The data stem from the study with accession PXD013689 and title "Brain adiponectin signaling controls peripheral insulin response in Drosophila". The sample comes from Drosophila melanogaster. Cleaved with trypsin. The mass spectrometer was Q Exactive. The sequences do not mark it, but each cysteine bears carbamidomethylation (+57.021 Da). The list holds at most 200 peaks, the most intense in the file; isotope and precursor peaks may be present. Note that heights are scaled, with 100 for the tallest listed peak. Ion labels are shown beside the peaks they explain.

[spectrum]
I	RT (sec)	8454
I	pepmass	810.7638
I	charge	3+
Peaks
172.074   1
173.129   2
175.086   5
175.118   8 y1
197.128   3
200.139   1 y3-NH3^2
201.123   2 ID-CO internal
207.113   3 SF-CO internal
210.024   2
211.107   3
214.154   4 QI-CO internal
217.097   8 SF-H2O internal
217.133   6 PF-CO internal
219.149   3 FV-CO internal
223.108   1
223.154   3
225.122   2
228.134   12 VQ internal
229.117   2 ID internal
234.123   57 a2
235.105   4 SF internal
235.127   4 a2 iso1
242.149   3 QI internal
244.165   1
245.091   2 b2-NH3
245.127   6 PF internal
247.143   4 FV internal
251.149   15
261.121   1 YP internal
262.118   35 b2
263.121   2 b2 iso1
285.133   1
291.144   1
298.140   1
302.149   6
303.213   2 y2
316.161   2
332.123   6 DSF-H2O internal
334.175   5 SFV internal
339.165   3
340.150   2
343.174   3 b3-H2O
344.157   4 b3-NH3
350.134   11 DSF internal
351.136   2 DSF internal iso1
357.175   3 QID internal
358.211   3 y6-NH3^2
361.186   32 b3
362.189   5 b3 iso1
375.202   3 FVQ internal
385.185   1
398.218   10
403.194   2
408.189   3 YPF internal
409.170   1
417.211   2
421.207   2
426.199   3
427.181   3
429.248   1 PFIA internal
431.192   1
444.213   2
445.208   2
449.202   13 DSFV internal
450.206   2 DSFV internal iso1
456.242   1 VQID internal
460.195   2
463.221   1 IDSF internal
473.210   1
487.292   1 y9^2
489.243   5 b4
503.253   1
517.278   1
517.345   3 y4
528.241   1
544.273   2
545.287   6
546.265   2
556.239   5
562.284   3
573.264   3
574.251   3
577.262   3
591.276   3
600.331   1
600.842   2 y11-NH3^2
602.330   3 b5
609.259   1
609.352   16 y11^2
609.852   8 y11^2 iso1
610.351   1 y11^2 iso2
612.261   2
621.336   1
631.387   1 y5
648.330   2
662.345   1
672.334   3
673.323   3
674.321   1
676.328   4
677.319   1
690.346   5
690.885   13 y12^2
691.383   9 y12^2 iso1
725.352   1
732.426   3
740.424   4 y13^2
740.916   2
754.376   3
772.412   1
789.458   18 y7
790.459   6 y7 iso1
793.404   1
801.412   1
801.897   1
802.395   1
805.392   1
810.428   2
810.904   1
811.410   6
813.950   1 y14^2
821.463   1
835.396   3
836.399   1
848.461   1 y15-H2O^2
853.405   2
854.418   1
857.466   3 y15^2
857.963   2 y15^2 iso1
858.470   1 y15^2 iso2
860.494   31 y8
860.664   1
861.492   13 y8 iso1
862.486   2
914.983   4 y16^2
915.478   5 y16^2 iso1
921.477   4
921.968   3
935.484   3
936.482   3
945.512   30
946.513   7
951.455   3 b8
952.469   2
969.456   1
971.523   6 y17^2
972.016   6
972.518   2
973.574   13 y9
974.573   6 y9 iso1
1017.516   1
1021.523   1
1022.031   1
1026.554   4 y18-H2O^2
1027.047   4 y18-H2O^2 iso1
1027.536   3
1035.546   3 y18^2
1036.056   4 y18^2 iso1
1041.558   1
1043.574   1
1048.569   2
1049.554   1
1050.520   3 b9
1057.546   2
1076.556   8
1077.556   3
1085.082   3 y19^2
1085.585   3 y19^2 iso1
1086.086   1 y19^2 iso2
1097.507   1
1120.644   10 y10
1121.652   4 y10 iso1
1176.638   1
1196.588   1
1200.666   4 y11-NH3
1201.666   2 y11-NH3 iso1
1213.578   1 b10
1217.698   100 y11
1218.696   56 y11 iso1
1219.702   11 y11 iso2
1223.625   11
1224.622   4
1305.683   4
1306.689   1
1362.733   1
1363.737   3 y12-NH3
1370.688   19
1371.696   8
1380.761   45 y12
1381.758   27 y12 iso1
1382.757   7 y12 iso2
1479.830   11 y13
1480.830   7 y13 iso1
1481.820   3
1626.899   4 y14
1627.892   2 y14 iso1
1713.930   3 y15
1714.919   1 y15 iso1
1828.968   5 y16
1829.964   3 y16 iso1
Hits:
1. NFVQIDSFVYPFIAGTNTIKR - 99%
Mods: none | Molecular formula: C114H172N28O31 | Precursor error: -2.0 ppm | Matched intensity: 71% | Backbone bonds with an ion: 17 of 20 | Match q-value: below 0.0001 | Organism: Drosophila melanogaster | Neutral mass: 2429.270 Da
Further peaks fit a co-eluting peptide: GGGFATVSSAYKEQLNSLMTTLR [z=3] - y5 621.34, b10 835.40, y10 1176.64, y11 1305.68